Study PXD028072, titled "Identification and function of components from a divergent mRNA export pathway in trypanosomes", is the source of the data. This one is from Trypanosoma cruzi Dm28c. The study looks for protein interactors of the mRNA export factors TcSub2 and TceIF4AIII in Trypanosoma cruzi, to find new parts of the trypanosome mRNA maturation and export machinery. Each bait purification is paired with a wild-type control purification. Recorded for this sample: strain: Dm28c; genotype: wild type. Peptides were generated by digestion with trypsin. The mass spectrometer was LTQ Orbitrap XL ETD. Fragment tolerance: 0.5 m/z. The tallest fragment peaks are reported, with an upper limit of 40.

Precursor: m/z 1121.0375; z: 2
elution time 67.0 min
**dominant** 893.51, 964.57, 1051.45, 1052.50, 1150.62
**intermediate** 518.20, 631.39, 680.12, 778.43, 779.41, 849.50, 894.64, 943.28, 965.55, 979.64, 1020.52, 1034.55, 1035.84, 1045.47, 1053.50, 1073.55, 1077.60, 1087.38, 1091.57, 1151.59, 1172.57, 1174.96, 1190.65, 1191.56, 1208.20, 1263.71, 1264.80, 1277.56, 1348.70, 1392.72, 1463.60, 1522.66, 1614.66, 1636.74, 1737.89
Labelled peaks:
518.20,y4
631.39,y5 +I
778.43,y6 +F
893.51,y7 +D
964.57,y8 +A
1051.45,y9 +S
1150.62,y10 +V
1263.71,y11 +L
1392.72,y12 +E
1636.74,y14 +DE
1737.89,y15 +T
979.64,y17++ +GY
1035.84,y18++ +L
849.50,b8
1091.57,b10 +EL
1190.65,b11 +V
1277.56,b12 +S
1348.70,b13 +A
1463.60,b14 +D
1034.55,y9-NH3
1073.55,b10-H2O
1172.57,b11-H2O
779.41,y6 13C
894.64,y7 13C
965.55,y8 13C
1052.50,y9 13C
1151.59,y10 13C
1191.56,b11 13C
1264.80,y11 13C
Best hit: GILGYTDEELVSADFINDNR (0.99)
Modifications: none; Molecular formula: C97H149N25O36; Monoisotopic mass: 2240.0597 Da; Precursor mass error: +0.3 ppm; Intensity explained: 84%; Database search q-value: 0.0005; Neutral mass: 2240.060 Da; Order not fixed by the main ion series: G1-I2, G4-Y5, D7-E8, N17-R20